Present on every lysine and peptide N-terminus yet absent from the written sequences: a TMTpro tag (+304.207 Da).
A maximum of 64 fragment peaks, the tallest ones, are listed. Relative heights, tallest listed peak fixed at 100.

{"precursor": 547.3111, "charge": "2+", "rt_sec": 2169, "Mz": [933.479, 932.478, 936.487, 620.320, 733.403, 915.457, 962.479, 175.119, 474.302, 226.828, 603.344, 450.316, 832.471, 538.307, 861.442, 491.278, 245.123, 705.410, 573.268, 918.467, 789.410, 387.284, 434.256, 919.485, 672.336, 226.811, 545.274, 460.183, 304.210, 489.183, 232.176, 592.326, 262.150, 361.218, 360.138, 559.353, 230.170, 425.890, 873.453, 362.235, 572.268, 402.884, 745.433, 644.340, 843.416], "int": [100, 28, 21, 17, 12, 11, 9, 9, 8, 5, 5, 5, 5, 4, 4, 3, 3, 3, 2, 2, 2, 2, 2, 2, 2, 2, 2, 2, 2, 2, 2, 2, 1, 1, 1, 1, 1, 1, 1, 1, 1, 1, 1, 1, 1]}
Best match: GEEIVSR
Chance of being right: 0.75
Other candidates: GEELVSR (prob. 0.20)
The sequence fits with Ile and with Leu.
Measured neutral mass: 1092.608 Da
Assignments under the best match: {"175.119": "y1", "245.123": "y2-NH3", "262.150": "y2", "361.218": "y3", "362.235": "b1", "474.302": "y4", "491.278": "b2", "538.307": "precursor-H2O 2+", "592.326": "a3", "603.344": "y5", "620.320": "b3", "705.410": "a4", "733.403": "b4", "832.471": "b5"}

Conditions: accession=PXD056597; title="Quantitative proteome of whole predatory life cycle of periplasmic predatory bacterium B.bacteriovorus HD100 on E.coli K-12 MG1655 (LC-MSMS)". Taxonomy: Bdellovibrio bacteriovorus HD100. Recorded for this sample: strain: HD100 and K-12 MG1655; material: cell pellet; genotype: wild type; medium: Ca/HEPES buffer. Digestion enzyme: trypsin. The instrument used was Orbitrap Fusion Lumos.